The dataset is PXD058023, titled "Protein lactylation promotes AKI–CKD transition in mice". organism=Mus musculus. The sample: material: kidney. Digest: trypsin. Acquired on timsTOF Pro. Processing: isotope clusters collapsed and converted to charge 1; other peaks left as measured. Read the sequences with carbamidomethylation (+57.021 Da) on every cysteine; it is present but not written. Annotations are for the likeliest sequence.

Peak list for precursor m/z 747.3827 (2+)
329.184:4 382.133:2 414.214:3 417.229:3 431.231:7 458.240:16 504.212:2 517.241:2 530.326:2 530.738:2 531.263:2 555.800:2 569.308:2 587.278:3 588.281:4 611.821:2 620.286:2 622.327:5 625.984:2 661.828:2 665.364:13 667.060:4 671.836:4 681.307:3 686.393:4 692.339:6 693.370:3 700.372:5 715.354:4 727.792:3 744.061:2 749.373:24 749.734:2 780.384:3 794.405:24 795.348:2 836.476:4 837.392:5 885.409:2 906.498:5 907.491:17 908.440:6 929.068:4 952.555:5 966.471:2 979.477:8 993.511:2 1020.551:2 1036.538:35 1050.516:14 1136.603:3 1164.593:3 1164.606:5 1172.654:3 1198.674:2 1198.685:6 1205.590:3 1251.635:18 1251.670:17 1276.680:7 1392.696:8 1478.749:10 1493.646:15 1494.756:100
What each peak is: 458.240 = b3 | 587.278 = b4 | 665.364 = y5 | 700.372 = b5 | 794.405 = y6 | 907.491 = y7 | 1036.538 = y8
First choice: GWK[hydroxyisobutyryl]EIEYEVVR
Match probability: 40%
Other candidates: something else (confidence 60%)
Observed mass: 1492.751 Da